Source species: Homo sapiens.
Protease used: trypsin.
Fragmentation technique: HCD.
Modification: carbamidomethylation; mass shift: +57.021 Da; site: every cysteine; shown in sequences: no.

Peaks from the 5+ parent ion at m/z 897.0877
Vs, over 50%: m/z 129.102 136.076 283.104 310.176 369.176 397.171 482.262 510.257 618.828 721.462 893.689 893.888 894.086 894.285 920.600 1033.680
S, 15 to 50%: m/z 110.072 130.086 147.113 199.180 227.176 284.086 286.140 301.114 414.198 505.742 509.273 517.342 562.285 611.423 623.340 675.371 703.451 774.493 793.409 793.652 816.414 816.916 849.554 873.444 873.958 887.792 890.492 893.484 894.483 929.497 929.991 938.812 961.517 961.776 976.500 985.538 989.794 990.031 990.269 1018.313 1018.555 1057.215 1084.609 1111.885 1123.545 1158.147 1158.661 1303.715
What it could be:
#1 QGDLIIINSSRWEHLIYQFGGHHELIEYVIAKGKLIYK (0.90)
Elemental formula: C210H322N54O55; Theoretical neutral mass: 4480.4060 Da; Precursor mass error: -0.9 ppm; Cleavages seen: 11 of 37; Neutral mass: 4480.402 Da
Assignments:
110.072: imm. H
129.102: y1-H2O
130.086: y1-NH3
136.076: imm. Y
147.113: y1
199.180: int LI-CO
227.176: int LI
283.104: b3-H2O
284.086: b3-NH3
286.140: int GDL
301.114: b3
310.176: y2
397.171: b4-NH3
414.198: b4
509.273: b5-H2O
510.257: b5-NH3
517.342: y9++
623.340: b6-NH3
721.462: y6
816.414: b14-H2O++
816.916: b14-NH3++
849.554: y7
873.444: b15-NH3++
893.484: precursor-H2O^5
893.689: precursor-NH3^5
893.888: precursor-NH3^5 iso1
894.086: precursor-NH3^5 iso2
894.285: precursor-NH3^5 iso3
920.600: y8
929.497: b16-H2O++
929.991: b16-NH3++
1033.680: y9
1084.609: y19++
1158.147: y20++
1303.715: y22++